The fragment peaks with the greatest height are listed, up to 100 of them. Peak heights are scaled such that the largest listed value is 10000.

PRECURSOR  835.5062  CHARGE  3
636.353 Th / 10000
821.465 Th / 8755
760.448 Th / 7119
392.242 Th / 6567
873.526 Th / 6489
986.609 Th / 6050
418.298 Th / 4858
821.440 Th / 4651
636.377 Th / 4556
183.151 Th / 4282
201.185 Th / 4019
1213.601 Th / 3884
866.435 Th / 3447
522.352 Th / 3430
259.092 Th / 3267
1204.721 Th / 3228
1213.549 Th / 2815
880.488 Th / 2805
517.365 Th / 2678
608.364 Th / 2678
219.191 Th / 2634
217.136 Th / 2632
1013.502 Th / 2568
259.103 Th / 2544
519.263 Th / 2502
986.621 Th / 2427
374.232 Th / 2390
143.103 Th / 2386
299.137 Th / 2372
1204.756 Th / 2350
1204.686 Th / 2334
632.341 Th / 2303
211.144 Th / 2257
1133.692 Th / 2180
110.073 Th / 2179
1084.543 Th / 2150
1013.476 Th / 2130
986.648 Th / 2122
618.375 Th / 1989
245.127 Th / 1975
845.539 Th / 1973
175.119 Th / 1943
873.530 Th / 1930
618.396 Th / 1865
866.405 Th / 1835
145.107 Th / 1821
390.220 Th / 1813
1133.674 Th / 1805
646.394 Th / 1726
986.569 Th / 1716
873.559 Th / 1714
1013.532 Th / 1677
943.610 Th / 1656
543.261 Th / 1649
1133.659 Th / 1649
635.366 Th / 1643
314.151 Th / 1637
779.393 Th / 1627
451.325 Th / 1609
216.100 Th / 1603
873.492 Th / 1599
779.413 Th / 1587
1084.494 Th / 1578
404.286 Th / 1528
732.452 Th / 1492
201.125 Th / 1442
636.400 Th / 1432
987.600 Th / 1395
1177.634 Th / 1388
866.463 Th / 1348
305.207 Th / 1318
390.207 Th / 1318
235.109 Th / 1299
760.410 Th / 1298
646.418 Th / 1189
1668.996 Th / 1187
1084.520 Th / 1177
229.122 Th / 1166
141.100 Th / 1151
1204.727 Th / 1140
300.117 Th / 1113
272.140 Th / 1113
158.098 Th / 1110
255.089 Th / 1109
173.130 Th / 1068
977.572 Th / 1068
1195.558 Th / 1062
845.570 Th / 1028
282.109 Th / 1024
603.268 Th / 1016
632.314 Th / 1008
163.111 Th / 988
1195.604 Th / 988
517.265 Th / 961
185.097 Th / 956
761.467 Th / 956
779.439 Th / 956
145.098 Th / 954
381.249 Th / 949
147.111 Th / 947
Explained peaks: y1 at 451.325, y2 at 522.352, y5 at 821.465, y7 at 977.572, b1 at 418.298, b2 at 517.365, b3 at 646.418, b4 at 760.448, b5 at 873.530, b6 at 986.621, b7 at 1133.692, b8 at 1204.727, a5 at 845.539
Leading candidate: [iTRAQ8plex]-LVENILFAPILGVPSDAK[iTRAQ8plex] - 99%
Modifications: an iTRAQ 8-plex tag on the N-terminus and an iTRAQ 8-plex tag on K18
Share of listed intensity explained: 18%
Measured neutral mass: 2503.497 Da
Stretches of unproven order: P9-L11, G12-V13, P14-D16

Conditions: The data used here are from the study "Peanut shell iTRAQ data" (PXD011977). The sample originates from Arachis hypogaea. Sample conditions: run type: fraction series; material: shell; extract: high-pH reversed-phase peptide fraction; itraq channels: mixed treatment conditions. The proteins had been digested by trypsin. MS/MS acquired on TripleTOF 5600.